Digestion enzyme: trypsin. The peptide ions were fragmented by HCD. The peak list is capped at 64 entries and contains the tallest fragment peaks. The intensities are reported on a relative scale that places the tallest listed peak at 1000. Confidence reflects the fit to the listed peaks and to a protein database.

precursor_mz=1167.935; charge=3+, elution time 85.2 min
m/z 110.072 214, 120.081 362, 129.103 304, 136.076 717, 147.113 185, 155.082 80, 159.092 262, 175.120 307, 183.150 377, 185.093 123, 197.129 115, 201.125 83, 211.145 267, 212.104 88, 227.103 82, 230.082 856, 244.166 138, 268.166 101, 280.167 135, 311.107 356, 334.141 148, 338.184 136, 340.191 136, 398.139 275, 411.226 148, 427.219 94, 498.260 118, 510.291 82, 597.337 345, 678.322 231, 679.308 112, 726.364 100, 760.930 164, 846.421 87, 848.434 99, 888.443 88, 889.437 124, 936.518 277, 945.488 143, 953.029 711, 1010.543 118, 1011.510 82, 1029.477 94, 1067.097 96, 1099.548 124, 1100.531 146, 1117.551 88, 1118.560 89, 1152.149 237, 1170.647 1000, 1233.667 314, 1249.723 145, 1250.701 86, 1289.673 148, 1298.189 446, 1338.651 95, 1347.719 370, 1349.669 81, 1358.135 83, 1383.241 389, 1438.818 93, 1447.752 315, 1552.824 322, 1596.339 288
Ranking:
- YM(ox)SPIEAVEYGLIDGVIDRDSIIPLEPVPER (prob. 99%)
Modified residues: oxidation on M2; Formula: C157H249N37O51S; Calculated mass: 3500.7749 Da; Intensity explained: 56%; Cleavages seen: 16 of 30; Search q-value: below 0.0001; Precursor neutral mass: 3500.783 Da; Residues whose order the peaks leave open: Y1-M2, P4-I5, G11-L12, G15-D18, R19-D20, S21-I23, P24-E26, P27-E30
Peaks accounted for: y1 175.120 | y5 597.337 | y8 936.518 | y11 1249.723 | y13(2+) 760.930 | y17(2+) 953.029 | y18(2+) 1010.543 | y19(2+) 1067.097 | y21(2+) 1152.149 | y22(2+) 1233.667 | y23(2+) 1298.189 | y24(2+) 1347.719 | y25(2+) 1383.241 | y26(2+) 1447.752 | y28(2+) 1552.824 | y29(2+) 1596.339 | b2 311.107 | b3 398.139 | y7-18(2+) 411.226 | y23-17(2+) 1289.673 | b3-64 334.141 | PI-28 internal 183.150 | SP internal 185.093 | PV internal 197.129 | SI internal 201.125 | PI internal 211.145 | EP internal 227.103 | SPIE internal 427.219 | PIEAV internal 510.291 | Imm-Y 136.076